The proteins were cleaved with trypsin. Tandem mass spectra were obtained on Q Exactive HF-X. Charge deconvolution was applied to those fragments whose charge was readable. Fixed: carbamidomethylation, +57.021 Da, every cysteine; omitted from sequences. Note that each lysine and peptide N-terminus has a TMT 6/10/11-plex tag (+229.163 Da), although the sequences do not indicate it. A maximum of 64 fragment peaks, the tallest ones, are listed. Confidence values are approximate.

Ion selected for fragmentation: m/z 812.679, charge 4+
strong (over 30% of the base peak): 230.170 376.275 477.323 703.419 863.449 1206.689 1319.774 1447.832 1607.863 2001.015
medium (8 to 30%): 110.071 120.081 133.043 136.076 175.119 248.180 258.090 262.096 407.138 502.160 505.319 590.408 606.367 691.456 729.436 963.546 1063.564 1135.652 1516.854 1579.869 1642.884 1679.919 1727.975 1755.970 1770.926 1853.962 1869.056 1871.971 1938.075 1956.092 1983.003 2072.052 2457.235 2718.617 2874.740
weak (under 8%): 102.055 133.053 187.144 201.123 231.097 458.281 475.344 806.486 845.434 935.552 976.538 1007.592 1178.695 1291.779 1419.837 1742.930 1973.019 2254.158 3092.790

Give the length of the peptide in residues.
Residue count: 22.

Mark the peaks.
immonium E = 102.055, immonium C(cam) = 133.043, immonium Y = 136.076, int IS = 201.123, intact tag = 230.170, int TE = 231.097, int CP = 258.090, y1 = 376.275, y2 = 505.319, y3 = 606.367, y4 = 703.419, y5-H2O = 845.434, y5 = 863.449, y6 = 976.538, b5 = 1007.592, y7 = 1063.564, b6 = 1135.652, a7 = 1178.695, b7 = 1206.689, a8 = 1291.779, b8 = 1319.774, a9 = 1419.837, b9 = 1447.832, a10 = 1579.869, b10 = 1607.863, a11 = 1742.930, b11 = 1770.926, b12-H2O = 1853.962, b12 = 1871.971, a13 = 1973.019, b13-H2O = 1983.003, b13 = 2001.015, b14 = 2072.052, b16-H2O = 2254.158

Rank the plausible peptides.
AGKYEQAIQCYTEAISLCPTEK (prob. 99%)